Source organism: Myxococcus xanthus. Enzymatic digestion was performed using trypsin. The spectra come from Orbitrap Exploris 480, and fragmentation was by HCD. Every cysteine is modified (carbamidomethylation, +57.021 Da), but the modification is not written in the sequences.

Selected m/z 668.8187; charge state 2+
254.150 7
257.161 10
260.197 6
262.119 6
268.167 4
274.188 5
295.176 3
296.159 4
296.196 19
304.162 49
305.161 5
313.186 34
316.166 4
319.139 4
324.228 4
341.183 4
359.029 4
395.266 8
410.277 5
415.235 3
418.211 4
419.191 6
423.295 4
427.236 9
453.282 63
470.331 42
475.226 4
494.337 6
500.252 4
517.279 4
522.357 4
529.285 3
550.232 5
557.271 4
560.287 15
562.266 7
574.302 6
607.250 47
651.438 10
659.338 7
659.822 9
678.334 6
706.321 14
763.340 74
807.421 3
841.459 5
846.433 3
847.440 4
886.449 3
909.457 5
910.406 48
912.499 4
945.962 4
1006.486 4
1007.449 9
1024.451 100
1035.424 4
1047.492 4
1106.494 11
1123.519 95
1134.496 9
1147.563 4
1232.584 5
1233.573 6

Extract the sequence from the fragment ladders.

Precursor at m/z 668.8187 and 2+, hence neutral mass 1335.623 Da.

From the C-terminus, the y series, with water plus one proton (19.018) as its origin:
y2 304.162: +285.144 = a gap that may be E + R, or V + W (this step gives no order)
y3 419.191: +115.029 = D
y4 550.232: +131.041 = M
y5 607.250: +57.018 = G
y6 706.321: +99.071 = V
y7 763.340: +57.019 = G
y8 910.406: +147.066 = F
y9 1024.451: +114.045 = N
y10 1123.519: +99.068 = V
From the final y ion to the whole peptide (MH+): 213.11 = a gap that may be G + R, or N + V (this step gives no order)

Beginning at a proton (1.007), read the b ions from the N-terminus:
b 313.186: +312.179 = a stretch that the mass alone does not identify
b 427.236: +114.050 = N
b 574.302: +147.066 = F

Partial sequence: <213.11>VNFGVGMD<285.144>.

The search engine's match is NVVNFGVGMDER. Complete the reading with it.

NV weighs 213.111, for the gap of 213.11.
ER weighs 285.144, for the gap of 285.144.
Calculated mass 1335.624 Da; observed 1335.623 Da.

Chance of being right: 0.99
Ions assigned: {"y2": 304.162, "y3": 419.191, "y4": 550.232, "y5": 607.250, "y6": 706.321, "y7": 763.340, "y8": 910.406, "y9": 1024.451, "y10": 1123.519, "y10^2": 562.266, "b3": 313.186, "b4": 427.236, "b5": 574.302, "y10-17": 1106.494, "b3-18": 295.176, "b3-17": 296.159, "b5-17": 557.271, "p-18^2": 659.822, "int. NF": 262.119, "int. NFG": 319.139, "int. VNFG": 418.211}